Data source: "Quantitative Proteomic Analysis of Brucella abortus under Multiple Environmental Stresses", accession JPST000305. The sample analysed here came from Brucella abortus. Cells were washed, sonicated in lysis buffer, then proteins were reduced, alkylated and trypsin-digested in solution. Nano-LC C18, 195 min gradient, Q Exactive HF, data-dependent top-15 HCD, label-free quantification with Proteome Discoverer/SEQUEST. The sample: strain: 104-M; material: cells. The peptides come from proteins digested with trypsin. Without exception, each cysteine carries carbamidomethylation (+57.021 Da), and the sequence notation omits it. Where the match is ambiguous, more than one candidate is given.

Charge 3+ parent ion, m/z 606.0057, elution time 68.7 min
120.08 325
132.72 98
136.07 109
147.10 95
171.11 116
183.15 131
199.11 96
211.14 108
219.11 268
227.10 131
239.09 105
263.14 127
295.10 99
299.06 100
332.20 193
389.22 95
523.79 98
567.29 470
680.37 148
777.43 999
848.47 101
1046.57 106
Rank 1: FALVLPEPTAPIGTYAR
Estimated probability: 90%
Monoisotopic mass: 1814.9931 Da
Precursor error: +1.2 ppm
Share of listed intensity explained: 85%
Bonds covered: 7 of 16
Marked peaks: 120.08 -> immonium F; 136.07 -> immonium Y; 171.11 -> IG internal; 183.15 -> LP-CO internal; 199.11 -> PT internal; 211.14 -> LP internal; 219.11 -> b2; 227.10 -> PE internal; 332.20 -> b3; 389.22 -> y7^2; 523.79 -> y10^2; 567.29 -> y5; 680.37 -> y6; 777.43 -> y7; 848.47 -> y8; 1046.57 -> y10